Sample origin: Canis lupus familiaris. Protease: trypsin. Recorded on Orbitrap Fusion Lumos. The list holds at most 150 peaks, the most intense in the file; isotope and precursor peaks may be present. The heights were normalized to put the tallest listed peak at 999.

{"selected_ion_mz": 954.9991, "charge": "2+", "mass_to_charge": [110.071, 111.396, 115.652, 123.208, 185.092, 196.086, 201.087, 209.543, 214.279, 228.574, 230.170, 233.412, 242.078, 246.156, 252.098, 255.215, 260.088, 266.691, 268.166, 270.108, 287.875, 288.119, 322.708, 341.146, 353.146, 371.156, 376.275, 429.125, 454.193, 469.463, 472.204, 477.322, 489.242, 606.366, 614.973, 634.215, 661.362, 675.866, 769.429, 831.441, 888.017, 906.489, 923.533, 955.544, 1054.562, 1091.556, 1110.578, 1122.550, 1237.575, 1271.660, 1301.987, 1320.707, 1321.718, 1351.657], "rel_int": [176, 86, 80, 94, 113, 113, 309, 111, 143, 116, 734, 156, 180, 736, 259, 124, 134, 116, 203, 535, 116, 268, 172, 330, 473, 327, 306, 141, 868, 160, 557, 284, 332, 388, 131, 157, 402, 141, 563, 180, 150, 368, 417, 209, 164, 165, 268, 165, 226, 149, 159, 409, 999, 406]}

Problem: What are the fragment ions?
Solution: 376.275 (y1 +K[+229.1629]), 477.322 (y2 +T), 606.366 (y3 +E), 769.429 (y4 +Y), 906.489 (y5 +H), 1110.578 (y7 +GF), 1320.707 (y9 +PL), 201.087 (b2 +[+42.0106]-AS), 288.119 (b3 +S), 270.108 (b3-H2O), 371.156 (b4-H2O), 472.204 (b5-H2O), 1122.550 (b11-H2O), 268.166 (internal PLG), 110.071 (imm. H), 230.170 (intact tag)

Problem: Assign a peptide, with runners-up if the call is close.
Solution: [+42.0106]-ASSTTVPLGFHYETK[+229.1629]
Reliability: 99%

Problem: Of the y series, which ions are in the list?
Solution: y1, y2, y3, y4, y5, y7 and y9.

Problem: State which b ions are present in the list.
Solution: b2 and b3.

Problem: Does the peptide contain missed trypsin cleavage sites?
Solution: It has none.